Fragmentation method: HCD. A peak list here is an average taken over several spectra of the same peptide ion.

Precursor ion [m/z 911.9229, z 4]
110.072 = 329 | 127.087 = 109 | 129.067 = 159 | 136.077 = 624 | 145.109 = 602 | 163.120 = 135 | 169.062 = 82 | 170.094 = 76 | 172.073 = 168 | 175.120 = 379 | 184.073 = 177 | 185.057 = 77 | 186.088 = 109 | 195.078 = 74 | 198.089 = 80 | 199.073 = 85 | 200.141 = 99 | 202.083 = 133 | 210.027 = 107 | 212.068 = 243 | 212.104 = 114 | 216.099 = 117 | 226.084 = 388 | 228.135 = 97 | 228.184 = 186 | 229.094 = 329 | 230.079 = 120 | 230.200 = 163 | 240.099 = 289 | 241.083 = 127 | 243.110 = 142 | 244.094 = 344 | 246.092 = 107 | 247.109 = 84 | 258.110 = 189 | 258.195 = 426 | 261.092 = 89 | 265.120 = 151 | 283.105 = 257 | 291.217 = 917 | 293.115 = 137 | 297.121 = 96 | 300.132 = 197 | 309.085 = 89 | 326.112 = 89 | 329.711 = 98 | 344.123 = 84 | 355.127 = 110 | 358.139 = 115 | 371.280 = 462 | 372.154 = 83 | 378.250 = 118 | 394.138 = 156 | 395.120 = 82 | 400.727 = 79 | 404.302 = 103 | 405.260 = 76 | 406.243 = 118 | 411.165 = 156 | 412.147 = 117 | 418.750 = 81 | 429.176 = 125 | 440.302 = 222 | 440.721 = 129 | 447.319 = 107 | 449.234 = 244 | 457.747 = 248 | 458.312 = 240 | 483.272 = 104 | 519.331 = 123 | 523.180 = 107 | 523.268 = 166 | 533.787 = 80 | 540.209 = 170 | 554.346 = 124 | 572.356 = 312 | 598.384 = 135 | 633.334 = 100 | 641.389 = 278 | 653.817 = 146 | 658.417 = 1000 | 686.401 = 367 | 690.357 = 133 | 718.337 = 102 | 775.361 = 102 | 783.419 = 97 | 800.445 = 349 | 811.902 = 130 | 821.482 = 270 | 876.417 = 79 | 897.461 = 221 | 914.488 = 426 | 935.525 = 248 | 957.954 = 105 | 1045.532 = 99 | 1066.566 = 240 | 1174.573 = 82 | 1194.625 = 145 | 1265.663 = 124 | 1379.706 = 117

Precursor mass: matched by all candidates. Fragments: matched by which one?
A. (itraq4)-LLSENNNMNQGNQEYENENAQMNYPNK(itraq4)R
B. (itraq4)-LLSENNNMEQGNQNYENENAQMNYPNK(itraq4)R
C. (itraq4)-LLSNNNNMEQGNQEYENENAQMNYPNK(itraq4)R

(itraq4)-LLSNNNNMEQGNQEYENENAQMNYPNK(itraq4)R, listed as C.

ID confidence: near certain
Fragment ions:
* 136.077 = imm(Y)
* 145.109 = whole tag
* 172.073 = internal-GN
* 175.120 = y1
* 184.073 = internal-SN-H2O
* 186.088 = internal-QG
* 202.083 = internal-SN
* 212.104 = internal-PN
* 216.099 = internal-EN-CO
* 226.084 = internal-EN-H2O
* 229.094 = internal-NN
* 230.200 = a1
* 240.099 = internal-EQ-H2O
* 243.110 = internal-NQ
* 244.094 = internal-EN
* 246.092 = internal-NM
* 258.110 = internal-EQ
* 258.195 = b1
* 261.092 = internal-ME
* 265.120 = internal-EY-CO
* 293.115 = internal-EY
* 300.132 = internal-QGN
* 329.711 = y4 2+
* 358.139 = internal-NEN
* 371.280 = b2
* 372.154 = internal-NQE
* 429.176 = internal-EQGN
* 440.302 = b3-H2O
* 447.319 = y2
* 458.312 = b3
* 533.787 = y7 2+
* 554.346 = b4-H2O
* 572.356 = b4
* 633.334 = y9 2+
* 641.389 = y4-NH3
* 658.417 = y4
* 686.401 = b5
* 690.357 = y10 2+
* 783.419 = b6-NH3
* 800.445 = b6
* 811.902 = y12 2+
* 821.482 = y5
* 876.417 = y13 2+
* 897.461 = b7-NH3
* 914.488 = b7
* 935.525 = y6
* 957.954 = y14 2+
* 1045.532 = b8
* 1066.566 = y7
* 1174.573 = b9
* 1194.625 = y8
* 1265.663 = y9
* 1379.706 = y10